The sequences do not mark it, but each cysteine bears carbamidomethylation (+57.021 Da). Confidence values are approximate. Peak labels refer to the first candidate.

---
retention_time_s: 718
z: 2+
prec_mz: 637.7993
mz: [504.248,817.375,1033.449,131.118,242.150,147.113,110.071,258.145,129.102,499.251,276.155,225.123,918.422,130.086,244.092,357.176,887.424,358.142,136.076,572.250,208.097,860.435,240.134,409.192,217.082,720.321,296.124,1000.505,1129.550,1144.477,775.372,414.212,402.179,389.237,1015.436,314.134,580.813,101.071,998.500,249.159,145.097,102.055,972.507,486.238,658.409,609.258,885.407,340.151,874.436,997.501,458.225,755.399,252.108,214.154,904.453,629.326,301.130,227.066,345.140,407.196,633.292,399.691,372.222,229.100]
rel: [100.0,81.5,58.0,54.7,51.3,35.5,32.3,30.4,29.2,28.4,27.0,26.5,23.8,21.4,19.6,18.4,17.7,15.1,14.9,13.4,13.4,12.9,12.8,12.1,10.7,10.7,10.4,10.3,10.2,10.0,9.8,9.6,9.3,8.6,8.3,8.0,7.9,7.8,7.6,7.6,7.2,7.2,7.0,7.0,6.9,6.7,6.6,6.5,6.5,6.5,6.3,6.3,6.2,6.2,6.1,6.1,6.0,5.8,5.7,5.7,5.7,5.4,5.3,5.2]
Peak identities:
147.113 → y1 +K
276.155 → y2 +E
407.196 → y3 +M
504.248 → y4 +P
633.292 → y5 +E
720.321 → y6 +S
817.375 → y7 +P
409.192 → y7++
918.422 → y8 +T
1033.449 → y9 +D
242.150 → b2 +LQ
357.176 → b3 +D
458.225 → b4 +T
129.102 → y1-H2O
130.086 → y1-NH3
258.145 → y2-H2O
486.238 → y4-H2O
1015.436 → y9-H2O
1144.477 → y10-NH3
572.250 → y10-H2O++
225.123 → b2-NH3
340.151 → b3-NH3
214.154 → a2
217.082 → DT internal
229.100 → PM internal
244.092 → QD internal
296.124 → DTP-H2O internal
314.134 → DTP internal
345.140 → QDT internal
358.142 → EPM internal
101.071 → immonium Q
102.055 → immonium E
Leading candidate: LQDTPSEPMEK
Probability correct: 0.99
Other candidates: none
Modifications: none | Share of listed intensity explained: 65% | Cleavages seen: 9 of 10 | Organism: Homo sapiens | Observed mass: 1273.584 Da | Residues the ladder does not order: L1-Q2

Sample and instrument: The origin of the sample is Homo sapiens. Experimental condition: method: Q Exactive, LC-MS/MS. Protease: trypsin. Method used for fragmentation: HCD.